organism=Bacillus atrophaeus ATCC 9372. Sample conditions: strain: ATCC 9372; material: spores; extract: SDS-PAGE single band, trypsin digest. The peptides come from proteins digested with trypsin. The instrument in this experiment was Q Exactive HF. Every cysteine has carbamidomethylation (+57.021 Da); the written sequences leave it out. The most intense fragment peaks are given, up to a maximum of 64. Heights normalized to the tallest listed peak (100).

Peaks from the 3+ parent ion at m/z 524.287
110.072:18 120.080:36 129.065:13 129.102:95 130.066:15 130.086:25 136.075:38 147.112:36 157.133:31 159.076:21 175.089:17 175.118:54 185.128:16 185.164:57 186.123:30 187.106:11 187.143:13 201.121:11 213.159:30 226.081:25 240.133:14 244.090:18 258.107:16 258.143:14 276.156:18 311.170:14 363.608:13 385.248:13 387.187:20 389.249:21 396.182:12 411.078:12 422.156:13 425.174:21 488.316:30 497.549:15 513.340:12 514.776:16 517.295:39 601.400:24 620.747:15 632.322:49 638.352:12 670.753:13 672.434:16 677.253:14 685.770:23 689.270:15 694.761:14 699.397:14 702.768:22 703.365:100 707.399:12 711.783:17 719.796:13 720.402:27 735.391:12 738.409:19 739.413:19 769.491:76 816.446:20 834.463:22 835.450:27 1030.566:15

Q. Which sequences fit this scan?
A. ASVM[Oxidation]M[Oxidation]HLPALVLTR
Estimated confidence: 0.99

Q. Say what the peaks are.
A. 110.072 (H immonium); 159.076 (b2+); 175.118 (y1+); 186.123 (y3-H2O++); 240.133 (b3-H2O+); 258.143 (b3+); 385.248 (y7++); 389.249 (y3+); 488.316 (y4+); 601.400 (y5+); 672.434 (y6+); 689.270 (b6+); 769.491 (y7+)

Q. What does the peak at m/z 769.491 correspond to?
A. m/z: 769.491 | Ion: y7+ | Description: the last 7 residues (PALVLTR), charge 1+

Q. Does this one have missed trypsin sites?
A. No site was missed.

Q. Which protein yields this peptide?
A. Protein-arginine kinase (mcsB, A0ABM5M3K4), residues 177 to 190.

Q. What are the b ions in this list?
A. b2, b3 and b6.